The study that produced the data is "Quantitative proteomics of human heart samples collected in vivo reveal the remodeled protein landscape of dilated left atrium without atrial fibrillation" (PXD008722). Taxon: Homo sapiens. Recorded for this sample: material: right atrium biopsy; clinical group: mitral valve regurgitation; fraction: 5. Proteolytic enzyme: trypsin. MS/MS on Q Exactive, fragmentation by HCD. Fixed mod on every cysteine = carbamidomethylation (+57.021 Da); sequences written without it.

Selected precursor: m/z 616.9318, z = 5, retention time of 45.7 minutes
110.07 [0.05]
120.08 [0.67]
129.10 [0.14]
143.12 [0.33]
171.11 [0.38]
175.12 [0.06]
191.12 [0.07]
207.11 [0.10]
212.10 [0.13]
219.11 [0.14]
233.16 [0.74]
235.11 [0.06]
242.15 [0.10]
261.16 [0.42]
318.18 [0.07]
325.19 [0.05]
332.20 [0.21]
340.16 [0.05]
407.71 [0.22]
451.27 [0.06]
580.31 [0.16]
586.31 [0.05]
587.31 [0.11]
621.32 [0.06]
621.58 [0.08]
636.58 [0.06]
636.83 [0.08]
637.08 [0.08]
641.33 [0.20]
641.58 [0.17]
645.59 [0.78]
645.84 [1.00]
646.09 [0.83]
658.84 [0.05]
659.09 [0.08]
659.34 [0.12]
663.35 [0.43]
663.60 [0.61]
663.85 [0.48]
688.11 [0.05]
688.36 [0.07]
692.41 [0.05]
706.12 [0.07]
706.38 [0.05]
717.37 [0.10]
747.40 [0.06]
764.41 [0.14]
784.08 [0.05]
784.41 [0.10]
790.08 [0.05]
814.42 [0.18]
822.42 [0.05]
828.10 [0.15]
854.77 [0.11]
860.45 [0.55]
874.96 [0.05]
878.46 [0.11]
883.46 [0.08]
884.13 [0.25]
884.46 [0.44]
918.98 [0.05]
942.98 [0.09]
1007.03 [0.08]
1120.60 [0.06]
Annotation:
175.12,y(1)
451.27,y(3)
580.31,y(4)
717.37,y(5)
814.42,y(6)
407.71,y(6)^2+
878.46,y(15)^2+
942.98,y(16)^2+
1007.03,y(17)^2+
1120.60,y(19)^2+
747.40,y(19)^3+
790.08,y(20)^3+
828.10,y(21)^3+
860.45,y(22)^3+
884.13,y(23)^3+
261.16,b(2)
332.20,b(3)
233.16,a(2)
242.15,int. AVA
318.18,int. FAV
340.16,int. PNQ
110.07,imm(H)
120.08,imm(F)
884.46,y(23)^3+ M+1
Matches:
1) LFAVAPNQNLKEQGLRDIASTPHELYR | confident, 99%
Chemical formula: C137H218N40O41; Calculated mass: 3079.6203 Da; Mass error: +0.7 ppm; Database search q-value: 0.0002; Protein match: Collagen alpha-2(VI) chain (COL6A2, P12110); Location: 187-213; Taxon: Homo sapiens; Observed mass: 3079.623 Da; Order taken from the database: L1-F2, N9-L10, Q13-T21, L25-Y26